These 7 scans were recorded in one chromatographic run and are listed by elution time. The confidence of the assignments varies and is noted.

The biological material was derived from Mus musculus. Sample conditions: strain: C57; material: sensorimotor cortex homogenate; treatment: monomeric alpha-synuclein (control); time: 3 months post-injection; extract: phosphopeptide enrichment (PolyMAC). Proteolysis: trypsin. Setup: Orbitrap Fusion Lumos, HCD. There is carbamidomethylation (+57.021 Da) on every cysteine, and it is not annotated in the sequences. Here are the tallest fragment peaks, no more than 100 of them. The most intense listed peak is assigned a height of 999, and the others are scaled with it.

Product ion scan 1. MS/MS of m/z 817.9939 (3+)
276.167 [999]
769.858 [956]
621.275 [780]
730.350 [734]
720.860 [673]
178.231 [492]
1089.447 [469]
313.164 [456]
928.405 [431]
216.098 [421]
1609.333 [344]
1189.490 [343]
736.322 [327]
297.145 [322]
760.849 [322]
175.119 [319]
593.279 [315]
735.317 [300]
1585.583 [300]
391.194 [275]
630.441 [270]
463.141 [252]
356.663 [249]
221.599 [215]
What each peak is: y_1 (175.119), y_2 (276.167), y_3 (391.194), y_6 (730.350), b_5 (621.275), b_6 (735.317), y_8-H3PO4 (928.405), y_10-H3PO4 (1189.490), b_3-H3PO4 (313.164), a_5 (593.279), internal SQ (216.098)
Proposed sequence: RSS(ph)PINSQSQTCES(ph)PNQDTR
How sure: 70%
Competing matches: RS(ph)SPINSQSQTCES(ph)PNQDTR - 15%
Same sequence; the site is what is uncertain.
From protein: Protein unc-80 homolog (Unc80, Q8BLN6)

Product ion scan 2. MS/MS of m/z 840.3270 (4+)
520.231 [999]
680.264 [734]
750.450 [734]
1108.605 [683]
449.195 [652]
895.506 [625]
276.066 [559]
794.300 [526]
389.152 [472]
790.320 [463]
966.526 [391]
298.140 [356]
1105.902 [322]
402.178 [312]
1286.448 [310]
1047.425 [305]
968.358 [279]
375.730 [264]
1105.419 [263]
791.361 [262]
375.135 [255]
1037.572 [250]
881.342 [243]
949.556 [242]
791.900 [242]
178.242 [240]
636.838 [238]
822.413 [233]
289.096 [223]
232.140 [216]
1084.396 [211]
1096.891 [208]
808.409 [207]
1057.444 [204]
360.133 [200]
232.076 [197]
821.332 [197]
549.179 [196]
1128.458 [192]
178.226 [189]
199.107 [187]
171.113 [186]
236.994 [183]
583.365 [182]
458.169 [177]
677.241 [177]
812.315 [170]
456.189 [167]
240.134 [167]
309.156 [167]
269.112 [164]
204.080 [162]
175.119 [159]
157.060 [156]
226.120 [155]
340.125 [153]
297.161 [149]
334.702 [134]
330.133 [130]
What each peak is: y_1 (175.119), y_2 (232.140), y_4 (449.195), y_5 (520.231), y_6 (680.264), y_7 (794.300), y_8 (881.342), y_9 (968.358), y_12 (1286.448), y_20 2+ (1105.419), b_2 (276.066), b_3 (389.152), b_4 (549.179), b_5 (677.241), b_6 (790.320), y_15-NH3 2+ (812.315), y_20-NH3 2+ (1096.891), internal CAG (289.096), internal CAQ (360.133)
Proposed sequence: DCLCQLCAQPMSSS(ph)PKEASCSSNCAGCGR
How sure: 45%
Competing matches: DCLCQLCAQPMS(ph)SSPKEASCSSNCAGCGR - 15%; DCLCQLCAQPMSS(ph)SPKEASCSSNCAGCGR - 15%; DCLCQLCAQPMSSSPKEAS(ph)CSSNCAGCGR - 10%
Same sequence; the site is what is uncertain.

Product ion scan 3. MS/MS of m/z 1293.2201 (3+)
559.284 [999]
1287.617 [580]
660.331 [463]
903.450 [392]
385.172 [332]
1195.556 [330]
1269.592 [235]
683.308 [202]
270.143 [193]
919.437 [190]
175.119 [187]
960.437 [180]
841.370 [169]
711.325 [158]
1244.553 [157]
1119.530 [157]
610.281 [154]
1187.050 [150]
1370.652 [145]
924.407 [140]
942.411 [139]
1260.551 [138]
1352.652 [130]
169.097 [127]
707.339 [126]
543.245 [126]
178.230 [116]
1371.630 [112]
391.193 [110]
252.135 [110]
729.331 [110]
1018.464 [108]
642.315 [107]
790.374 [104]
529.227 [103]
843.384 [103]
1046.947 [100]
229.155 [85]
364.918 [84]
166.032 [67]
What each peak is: y_1 (175.119), y_3 (391.193), y_5 (559.284), y_6 (660.331), y_9 (903.450), y_11 (1119.530), y_13 (1287.617), b_11 (960.437), y_6-H2O (642.315), y_14-H3PO4 (1370.652), y_21-NH3 2+ (1046.947), b_10-H2O (841.370), b_11-H2O (942.411), precursor-H3PO4 3+ (1260.551), internal PA (169.097), internal ATP-H2O (252.135), internal ATP (270.143), internal PATD (385.172), internal PATDGS (529.227)
Proposed sequence: SATPATDGSATPATDGSVT(ph)PATDGSIT(ph)PATDGSVTPATDR
How sure: 20%
Competing matches: SAT(ph)PATDGSATPATDGSVTPATDGSIT(ph)PATDGSVTPATDR - 15%; S(ph)ATPATDGSATPATDGSVTPATDGSIT(ph)PATDGSVTPATDR - 10%; SATPATDGSATPATDGS(ph)VTPATDGSIT(ph)PATDGSVTPATDR - 5%
Same sequence; the site is what is uncertain.

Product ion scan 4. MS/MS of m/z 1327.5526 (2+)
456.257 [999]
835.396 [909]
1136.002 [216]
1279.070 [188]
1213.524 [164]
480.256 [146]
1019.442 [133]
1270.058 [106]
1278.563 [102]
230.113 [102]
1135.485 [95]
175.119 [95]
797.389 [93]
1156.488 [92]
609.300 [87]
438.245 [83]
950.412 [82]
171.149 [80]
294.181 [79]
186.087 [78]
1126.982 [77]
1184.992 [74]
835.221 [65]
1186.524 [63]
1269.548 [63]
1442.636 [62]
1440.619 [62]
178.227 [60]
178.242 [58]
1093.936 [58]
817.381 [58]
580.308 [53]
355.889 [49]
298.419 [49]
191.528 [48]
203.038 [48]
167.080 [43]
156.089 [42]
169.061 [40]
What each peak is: y_1 (175.119), y_4 (480.256), y_5 (609.300), y_7 (835.396), y_8 (950.412), b_2 (186.087), y_7-H2O (817.381), y_9-H3PO4 (1019.442), y_11-H3PO4 (1213.524), b_2-NH3 (169.061), b_6-H2O (580.308), precursor-H3PO4 2+ (1278.563), internal QT (230.113), precursor-H3PO4 2+ isotope (1279.070)
Proposed sequence: GQTPLTEGSEDLDGHS(ph)DPEESFAR
How sure: 90%
PTMs: phosphorylation on S16; Share of listed intensity explained: 45%; From protein: Reticulophagy regulator 3 (Retreg3, Q9CQV4)

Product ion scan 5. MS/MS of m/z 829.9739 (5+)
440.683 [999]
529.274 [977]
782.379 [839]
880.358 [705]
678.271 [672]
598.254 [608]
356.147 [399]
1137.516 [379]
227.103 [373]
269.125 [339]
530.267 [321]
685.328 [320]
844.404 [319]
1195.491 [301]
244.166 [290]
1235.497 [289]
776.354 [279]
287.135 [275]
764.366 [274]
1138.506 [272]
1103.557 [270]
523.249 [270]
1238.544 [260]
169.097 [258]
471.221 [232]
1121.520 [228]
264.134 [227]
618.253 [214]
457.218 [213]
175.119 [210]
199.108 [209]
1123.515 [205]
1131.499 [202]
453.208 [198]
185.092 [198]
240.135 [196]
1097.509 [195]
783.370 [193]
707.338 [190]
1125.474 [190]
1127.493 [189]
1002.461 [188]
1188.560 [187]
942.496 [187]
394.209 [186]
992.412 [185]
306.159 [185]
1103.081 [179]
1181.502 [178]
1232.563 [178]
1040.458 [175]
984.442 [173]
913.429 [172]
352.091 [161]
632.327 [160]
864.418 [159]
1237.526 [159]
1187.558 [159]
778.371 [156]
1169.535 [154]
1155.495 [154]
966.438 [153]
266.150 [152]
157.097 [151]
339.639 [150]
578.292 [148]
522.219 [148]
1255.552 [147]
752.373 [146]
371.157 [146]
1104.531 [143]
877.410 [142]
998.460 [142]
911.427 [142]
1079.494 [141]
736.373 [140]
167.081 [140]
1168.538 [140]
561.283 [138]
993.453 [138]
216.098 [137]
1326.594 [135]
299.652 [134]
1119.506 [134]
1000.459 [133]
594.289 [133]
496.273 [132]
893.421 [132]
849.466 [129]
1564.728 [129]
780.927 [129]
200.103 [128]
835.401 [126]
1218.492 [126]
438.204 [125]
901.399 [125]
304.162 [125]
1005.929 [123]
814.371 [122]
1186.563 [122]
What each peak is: y_1 (175.119), y_2 (304.162), y_4 (529.274), y_7 (880.358), y_7 2+ (440.683), y_10 (1235.497), y_10 2+ (618.253), y_17 2+ (1005.929), y_20 2+ (1181.502), b_3 (287.135), b_5 (471.221), b_8 (736.373), b_9 (864.418), b_12 (1121.520), y_5-H2O (678.271), y_5-H3PO4 2+ (299.652), y_5-H2O 2+ (339.639), y_6-H3PO4 (685.328), y_7-H3PO4 (782.379), y_8-H3PO4 (911.427), y_9-H3PO4 (1040.458), b_3-H2O (269.125), b_5-H2O (453.208), b_26-NH3 2+ (1326.594), internal PPA (266.150), internal PSS(ph) (352.091), internal PEE (356.147), internal PPAQ (394.209), internal PPAQE (523.249), internal PSPPAQ (578.292), internal PPAQEA (594.289)
Proposed sequence: ASQPSPPAQEAGYSTLAQSYTPDHPSELPEEPSS(ph)PQER
How sure: 85%
Competing matches: ASQPSPPAQEAGYSTLAQSYTPDHPSELPEEPS(ph)SPQER - 5%
Same sequence; the site is what is uncertain.
PTMs: phosphorylation on S34; Share of listed intensity explained: 42%; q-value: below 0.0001; From protein: Microtubule-associated protein 2 (Map2, P20357)

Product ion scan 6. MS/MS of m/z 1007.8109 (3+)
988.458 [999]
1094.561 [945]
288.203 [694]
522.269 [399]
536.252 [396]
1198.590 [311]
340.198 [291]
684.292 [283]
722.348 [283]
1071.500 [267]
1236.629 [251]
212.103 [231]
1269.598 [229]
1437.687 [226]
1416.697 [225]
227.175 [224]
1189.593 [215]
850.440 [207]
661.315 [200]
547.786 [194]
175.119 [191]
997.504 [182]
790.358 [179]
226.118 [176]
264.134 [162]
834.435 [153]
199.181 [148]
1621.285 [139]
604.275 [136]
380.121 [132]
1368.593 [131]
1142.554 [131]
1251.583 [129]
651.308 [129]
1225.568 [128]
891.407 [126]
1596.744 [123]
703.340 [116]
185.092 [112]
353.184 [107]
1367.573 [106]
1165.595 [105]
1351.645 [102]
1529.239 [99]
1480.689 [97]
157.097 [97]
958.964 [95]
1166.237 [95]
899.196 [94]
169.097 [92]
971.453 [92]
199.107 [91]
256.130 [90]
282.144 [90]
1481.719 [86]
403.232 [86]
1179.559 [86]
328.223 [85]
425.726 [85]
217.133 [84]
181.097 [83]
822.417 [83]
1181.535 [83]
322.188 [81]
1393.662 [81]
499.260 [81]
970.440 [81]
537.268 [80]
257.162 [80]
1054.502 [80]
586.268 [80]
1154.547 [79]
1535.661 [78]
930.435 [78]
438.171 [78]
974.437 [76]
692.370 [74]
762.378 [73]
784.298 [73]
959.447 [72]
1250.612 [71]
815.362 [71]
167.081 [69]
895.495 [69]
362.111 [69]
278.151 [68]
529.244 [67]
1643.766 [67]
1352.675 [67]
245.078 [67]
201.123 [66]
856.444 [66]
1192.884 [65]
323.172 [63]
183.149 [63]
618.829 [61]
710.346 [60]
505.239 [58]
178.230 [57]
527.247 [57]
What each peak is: y_1 (175.119), y_2 (288.203), y_3 (403.232), y_5 (661.315), y_6 (790.358), y_7 (891.407), y_8 (988.458), y_11 (1367.573), y_11 2+ (684.292), y_13 (1535.661), b_2 (227.175), b_3 (328.223), y_8-H2O (970.440), y_9-H3PO4 (1071.500), y_9-H3PO4 2+ (536.252), y_11-H3PO4 (1269.598), y_13-H3PO4 (1437.687), b_10-NH3 (997.504), a_2 (199.181), internal SPA (256.130), internal SPAP (353.184), internal PTT(ph)-H2O (362.111), internal PTT(ph) (380.121), internal PNPGY (529.244), internal PGYGTQ (604.275)
Proposed sequence: LLTPNPGYGTQVGTSPAPTT(ph)PTEEEDLR
How sure: 90%
PTMs: phosphorylation on T20; Share of listed intensity explained: 37%; From protein: Mucolipin-1 (Mcoln1, Q99J21)

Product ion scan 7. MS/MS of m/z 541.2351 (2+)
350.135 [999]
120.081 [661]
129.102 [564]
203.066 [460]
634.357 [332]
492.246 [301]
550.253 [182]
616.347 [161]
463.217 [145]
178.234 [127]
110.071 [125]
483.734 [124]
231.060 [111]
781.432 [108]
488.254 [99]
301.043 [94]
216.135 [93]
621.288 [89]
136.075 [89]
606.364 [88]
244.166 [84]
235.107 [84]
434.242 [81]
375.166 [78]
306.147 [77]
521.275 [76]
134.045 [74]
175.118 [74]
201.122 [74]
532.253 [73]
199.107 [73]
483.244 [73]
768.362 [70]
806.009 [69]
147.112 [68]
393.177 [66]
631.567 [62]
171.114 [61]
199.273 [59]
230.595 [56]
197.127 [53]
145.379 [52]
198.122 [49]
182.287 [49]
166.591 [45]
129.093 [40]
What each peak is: y_1 (134.045), y_2 (301.043), b_2 (216.135), b_4 (434.242), b_5 (521.275), b_6 (634.357), b_7 (781.432), y_2-H3PO4 (203.066), y_3-H3PO4 (350.135), y_4-H3PO4 (463.217), y_5-H3PO4 (550.253), y_6-H3PO4 (621.288), y_7-H3PO4 (768.362), b_2-H2O (198.122), b_2-NH3 (199.107), b_6-H2O (616.347), a_6 (606.364), precursor-H3PO4 2+ (492.246), internal SL (201.122), internal SF (235.107), internal SFA (306.147), internal SFAS (393.177), imm F (120.081)
Proposed sequence: KSFASLFS(ph)D
How sure: 99%
PTMs: phosphorylation on S8; Share of listed intensity explained: 67%; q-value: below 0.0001